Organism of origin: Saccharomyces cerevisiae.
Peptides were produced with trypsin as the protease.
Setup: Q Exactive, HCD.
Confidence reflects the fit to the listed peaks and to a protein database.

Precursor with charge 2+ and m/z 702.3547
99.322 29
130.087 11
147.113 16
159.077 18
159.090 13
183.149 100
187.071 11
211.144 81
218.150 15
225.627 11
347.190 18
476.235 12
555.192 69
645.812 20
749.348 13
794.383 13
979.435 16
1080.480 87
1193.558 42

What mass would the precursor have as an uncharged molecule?
A neutral mass of 1402.695 Da follows from (m/z − 1.00728) × 2.

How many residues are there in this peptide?
The peptide is 12 residues long.

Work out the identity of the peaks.
147.113 [y1] | 218.150 [y2] | 347.190 [y3] | 476.235 [y4] | 749.348 [y6] | 979.435 [y8] | 1080.480 [y9] | 1193.558 [y10] | 645.812 [y11++] | 211.144 [b2] | 130.087 [y1-NH3] | 183.149 [a2] | 159.090 [Imm-W]

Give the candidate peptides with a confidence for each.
{"LPLTTESWEEAK": "99%"}

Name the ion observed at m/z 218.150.
Assignment for m/z 218.150: y2, i.e. the last 2 residues (AK), charge 1+.

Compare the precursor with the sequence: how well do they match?
Using the theoretical m/z of 702.3563, one obtains an error of -2.3 ppm.

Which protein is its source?
Protein BFR2 (BFR2, Q06631), residues 206 to 217.